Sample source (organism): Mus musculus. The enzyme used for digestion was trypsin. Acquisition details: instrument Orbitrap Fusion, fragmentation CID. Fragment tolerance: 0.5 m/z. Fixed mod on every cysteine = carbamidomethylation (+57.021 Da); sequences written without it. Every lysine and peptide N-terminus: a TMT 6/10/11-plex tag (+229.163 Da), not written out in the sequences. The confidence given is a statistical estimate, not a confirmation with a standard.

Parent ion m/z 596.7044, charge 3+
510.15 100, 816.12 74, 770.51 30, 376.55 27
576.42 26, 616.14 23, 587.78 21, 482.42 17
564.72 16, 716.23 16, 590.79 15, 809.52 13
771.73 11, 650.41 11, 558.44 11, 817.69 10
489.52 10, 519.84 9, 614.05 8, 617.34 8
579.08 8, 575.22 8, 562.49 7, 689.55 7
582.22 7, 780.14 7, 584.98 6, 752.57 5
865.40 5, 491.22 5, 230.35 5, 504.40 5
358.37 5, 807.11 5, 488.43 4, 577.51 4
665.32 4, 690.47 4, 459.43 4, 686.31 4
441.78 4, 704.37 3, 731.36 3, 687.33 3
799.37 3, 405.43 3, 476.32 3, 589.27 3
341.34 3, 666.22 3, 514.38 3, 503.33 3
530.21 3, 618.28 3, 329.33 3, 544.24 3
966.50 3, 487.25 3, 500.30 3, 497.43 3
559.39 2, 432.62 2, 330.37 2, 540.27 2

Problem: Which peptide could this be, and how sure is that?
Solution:
1. QTVPDKVWK - almost certain

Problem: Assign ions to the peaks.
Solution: 376.55 -> y1; 562.49 -> y2; 510.15 -> y4 2+; 616.14 -> y6 2+; 716.23 -> y8 2+; 459.43 -> b2; 558.44 -> b3; 770.51 -> b5; 564.72 -> b6 2+; 614.05 -> b7 2+; 590.79 -> precursor-H2O 3+; 559.39 -> b3 isotope

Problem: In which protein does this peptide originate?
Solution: Cadherin-13 (Cdh13, Q9WTR5), residues 625 to 633.

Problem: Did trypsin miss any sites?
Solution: The peptide has 1, after K6.

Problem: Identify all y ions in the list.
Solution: y1, y2, y4, y6 and y8.